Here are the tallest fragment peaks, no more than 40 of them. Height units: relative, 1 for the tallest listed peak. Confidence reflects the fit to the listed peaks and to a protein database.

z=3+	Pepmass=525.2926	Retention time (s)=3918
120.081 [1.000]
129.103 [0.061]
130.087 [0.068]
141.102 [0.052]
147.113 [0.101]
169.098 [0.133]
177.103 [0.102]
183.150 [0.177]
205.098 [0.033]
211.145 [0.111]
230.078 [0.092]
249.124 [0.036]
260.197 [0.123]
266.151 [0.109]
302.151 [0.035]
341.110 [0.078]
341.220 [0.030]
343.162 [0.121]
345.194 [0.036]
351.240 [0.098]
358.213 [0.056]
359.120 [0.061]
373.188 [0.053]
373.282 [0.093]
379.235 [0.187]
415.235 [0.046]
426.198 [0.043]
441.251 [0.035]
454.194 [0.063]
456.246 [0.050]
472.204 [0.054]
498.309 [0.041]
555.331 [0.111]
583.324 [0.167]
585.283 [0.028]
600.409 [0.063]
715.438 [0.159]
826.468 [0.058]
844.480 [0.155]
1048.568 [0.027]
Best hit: PAPIFGFEDNLLLK
Probability correct: 99%
Next best: none in contention
PTMs: none
Monoisotopic mass: 1572.8552 Da
Mass error: +0.5 ppm
Backbone bonds with an ion: 11 of 13
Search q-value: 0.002
Protein match: Protein-lysine N-methyltransferase EFM5 (EFM5, A0A9N8RAT5)
Species: Gibberella zeae
Order taken from the database: P1-A2, N10-L11
Assignments:
120.08	imm. F
129.10	y1-18
130.09	y1-17
141.10	a2
147.11	y1
169.10	b2
177.10	FG-28 internal
183.15	PI-28 internal
205.10	FG internal
211.15	PI internal
230.08	DN internal
260.20	y2
266.15	b3
341.11	EDN-18 internal
341.22	NLL internal
343.16	DNL internal
351.24	a4
358.21	PIF internal
359.12	EDN internal
373.28	y3
379.24	b4
415.24	PIFG internal
456.25	DNLL internal
472.20	EDNL internal
555.33	a6
583.32	b6
600.41	y5
715.44	y6
826.47	y7-18
844.48	y7
1048.57	y9

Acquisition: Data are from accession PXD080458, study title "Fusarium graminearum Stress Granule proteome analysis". Organism of origin: Fusarium graminearum. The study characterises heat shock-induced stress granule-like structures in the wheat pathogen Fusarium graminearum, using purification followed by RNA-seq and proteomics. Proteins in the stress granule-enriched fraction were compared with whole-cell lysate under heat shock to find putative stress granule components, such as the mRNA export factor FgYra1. The sample: extract: stress granule-enriched fraction. The digesting enzyme was trypsin. The spectra were recorded on Q Exactive.